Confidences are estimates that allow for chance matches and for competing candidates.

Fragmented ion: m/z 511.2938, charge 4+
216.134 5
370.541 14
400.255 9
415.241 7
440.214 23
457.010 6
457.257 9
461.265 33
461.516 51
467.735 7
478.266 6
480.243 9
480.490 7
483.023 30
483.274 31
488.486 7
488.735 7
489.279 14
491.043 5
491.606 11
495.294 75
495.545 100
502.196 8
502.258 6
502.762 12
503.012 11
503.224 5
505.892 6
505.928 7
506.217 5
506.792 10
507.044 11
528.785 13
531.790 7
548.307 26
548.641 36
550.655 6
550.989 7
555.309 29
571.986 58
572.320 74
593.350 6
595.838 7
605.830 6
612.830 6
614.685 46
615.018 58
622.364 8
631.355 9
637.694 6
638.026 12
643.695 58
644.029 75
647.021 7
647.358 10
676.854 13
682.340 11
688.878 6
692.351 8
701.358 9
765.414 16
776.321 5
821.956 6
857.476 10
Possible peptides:
1) ISKAIGPNAKIERM[Oxidation]RAASL (confident, 99%)
PTMs: oxidation on M14
Formula: C87H156N28O26S
Calculated mass: 2041.1466 Da
Mass error: -0.3 ppm
Bond coverage: 10 of 18
Protein match: FAD-binding domain-containing protein (CHLRE_16g690431v5, A8JAG1)
Protein positions: 315-333
Order not fixed by the main ion series: P7-N8, I11-S18
Assigned peaks:
- 400.255: b4
- 461.265: y17^4
- 461.516: y17^4 iso1
- 483.023: y18^4
- 483.274: y18^4 iso1
- 491.606: y13^3
- 495.294: parent-CH4SO^4
- 495.545: parent-CH4SO^4 iso1
- 506.792: parent-H2O^4
- 507.044: parent-H2O^4 iso1
- 531.790: y9^2
- 548.307: y15^3
- 548.641: y15^3 iso1
- 571.986: y16^3
- 572.320: y16^3 iso1
- 595.838: y10^2
- 614.685: y17^3
- 615.018: y17^3 iso1
- 631.355: y11^2
- 637.694: b18^3
- 638.026: b18^3 iso1
- 643.695: y18^3
- 644.029: y18^3 iso1
- 765.414: y14^2
- 821.956: y15^2
- 857.476: y16^2

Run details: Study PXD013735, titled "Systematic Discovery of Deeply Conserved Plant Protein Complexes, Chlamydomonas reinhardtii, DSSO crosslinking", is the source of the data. Sample source (organism): Chlamydomonas reinhardtii. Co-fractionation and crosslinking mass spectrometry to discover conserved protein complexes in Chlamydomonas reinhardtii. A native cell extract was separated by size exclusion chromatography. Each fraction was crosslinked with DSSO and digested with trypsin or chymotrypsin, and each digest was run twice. Experimental condition: run type: fraction series; strain: UTEX 90; material: whole-cell native extract; treatment: DSSO crosslinking (0.5 mM, 1 hour); extract: size exclusion chromatography fraction of native extract; fraction: SEC fraction 14. Peptides were generated by digestion with chymotrypsin. The instrument was Orbitrap Fusion Lumos, and the fragmentation method was CID.